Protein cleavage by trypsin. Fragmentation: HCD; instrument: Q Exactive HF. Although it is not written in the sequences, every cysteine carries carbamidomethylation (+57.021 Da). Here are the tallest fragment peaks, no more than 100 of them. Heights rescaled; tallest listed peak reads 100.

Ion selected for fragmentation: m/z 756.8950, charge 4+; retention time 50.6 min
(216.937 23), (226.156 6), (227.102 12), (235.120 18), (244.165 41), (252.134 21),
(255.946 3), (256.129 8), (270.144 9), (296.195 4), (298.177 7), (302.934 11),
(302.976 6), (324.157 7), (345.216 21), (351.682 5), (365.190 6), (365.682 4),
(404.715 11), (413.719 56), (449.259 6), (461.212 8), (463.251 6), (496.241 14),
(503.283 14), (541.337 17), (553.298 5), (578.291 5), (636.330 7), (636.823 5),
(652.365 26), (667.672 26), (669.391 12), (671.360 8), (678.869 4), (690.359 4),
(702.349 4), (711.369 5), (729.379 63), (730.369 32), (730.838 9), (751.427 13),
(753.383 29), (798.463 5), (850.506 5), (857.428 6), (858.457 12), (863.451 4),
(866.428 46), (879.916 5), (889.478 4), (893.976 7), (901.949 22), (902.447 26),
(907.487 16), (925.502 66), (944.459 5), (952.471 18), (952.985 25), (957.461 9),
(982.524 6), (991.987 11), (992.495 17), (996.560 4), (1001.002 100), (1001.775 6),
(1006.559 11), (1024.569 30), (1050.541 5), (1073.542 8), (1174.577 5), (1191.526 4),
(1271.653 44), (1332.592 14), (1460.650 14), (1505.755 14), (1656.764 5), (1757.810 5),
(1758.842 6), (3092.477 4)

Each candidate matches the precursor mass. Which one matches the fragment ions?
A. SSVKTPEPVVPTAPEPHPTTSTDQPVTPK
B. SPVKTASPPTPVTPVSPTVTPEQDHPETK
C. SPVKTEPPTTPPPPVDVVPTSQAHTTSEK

Best fit: A
How many b and y ions does each candidate match? 23 for A, 1 for B and 2 for C.

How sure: near certain, 99%
What each peak is:
m/z 1001.002: y19 2+
m/z 925.502: b9
m/z 729.379: b7
m/z 413.719: b8 2+
m/z 866.428: y16 2+
m/z 1271.653: y12
m/z 244.165: y2
m/z 1024.569: b10
m/z 753.383: y14 2+
m/z 652.365: y6-NH3
m/z 667.672: y19 3+
m/z 902.447: y17 2+ 13C
m/z 901.949: y17 2+
m/z 252.134: internal PTA-H2O
m/z 345.216: y3
m/z 952.471: y18 2+
m/z 235.120: internal PH
m/z 541.337: y5
m/z 992.495: y19-NH3 2+
m/z 907.487: b9-H2O
m/z 1505.755: y14
m/z 503.283: b5
m/z 496.241: internal PTAPE
m/z 669.391: y6
m/z 227.102: internal PE
m/z 404.715: b8-H2O 2+
m/z 1006.559: b10-H2O
m/z 991.987: y19-H2O 2+
m/z 270.144: internal PTA
m/z 256.129: b3-H2O
m/z 1073.542: y10
m/z 461.212: internal PEPH
m/z 636.330: y12 2+
m/z 324.157: internal PEP
m/z 298.177: internal VPT
m/z 463.251: b9 2+
m/z 857.428: y16-H2O 2+
m/z 365.190: b7 2+
m/z 226.156: y2-H2O
m/z 1050.541: y20 2+
m/z 711.369: b7-H2O
m/z 1174.577: y11
m/z 296.195: internal PVV